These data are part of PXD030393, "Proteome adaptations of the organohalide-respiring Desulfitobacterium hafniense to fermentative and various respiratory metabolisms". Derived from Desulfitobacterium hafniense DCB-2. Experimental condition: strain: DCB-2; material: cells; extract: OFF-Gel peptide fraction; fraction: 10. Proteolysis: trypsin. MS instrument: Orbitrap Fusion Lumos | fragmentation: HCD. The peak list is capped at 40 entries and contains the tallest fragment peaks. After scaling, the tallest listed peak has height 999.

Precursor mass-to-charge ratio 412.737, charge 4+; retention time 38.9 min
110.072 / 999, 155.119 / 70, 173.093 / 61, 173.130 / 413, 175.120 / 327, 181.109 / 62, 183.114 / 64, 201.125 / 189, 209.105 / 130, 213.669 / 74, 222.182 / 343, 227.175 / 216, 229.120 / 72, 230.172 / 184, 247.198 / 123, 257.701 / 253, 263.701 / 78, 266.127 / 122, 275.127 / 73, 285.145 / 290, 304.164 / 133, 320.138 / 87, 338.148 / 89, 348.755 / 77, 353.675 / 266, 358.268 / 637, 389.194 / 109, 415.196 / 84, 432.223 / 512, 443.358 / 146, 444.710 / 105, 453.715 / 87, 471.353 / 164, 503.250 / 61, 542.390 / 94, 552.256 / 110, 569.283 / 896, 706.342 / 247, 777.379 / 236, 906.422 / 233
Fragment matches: imm(H) 110.072; int. AT 173.093; int. TV-CO 173.130; y1 175.120; int. AH-CO 181.109; int. TV-H2O 183.114; int. TV 201.125; int. AH 209.105; b2-H2O^2+ 227.175; int. VE 229.120; cleaved tag 230.172; int. HQ 266.127; int. HH 275.127; y4^2+ 285.145; y2 304.164; int. EAH-H2O 320.138; int. EAH 338.148; y5^2+ 353.675; b1 358.268; y6^2+ 389.194; y3-NH3 415.196; y3 432.223; a2 443.358; y7-H2O^2+ 444.710; y7^2+ 453.715; b2 471.353; y8^2+ 503.250; b3 542.390; y4-NH3 552.256; y4 569.283; y5 706.342; y6 777.379; y7 906.422
Peptide call: [TMT6plex]-KIATVEAHHQER (0.95)
PTMs: a TMT 6/10/11-plex tag on the N-terminus
Calculated mass: 1646.9055 Da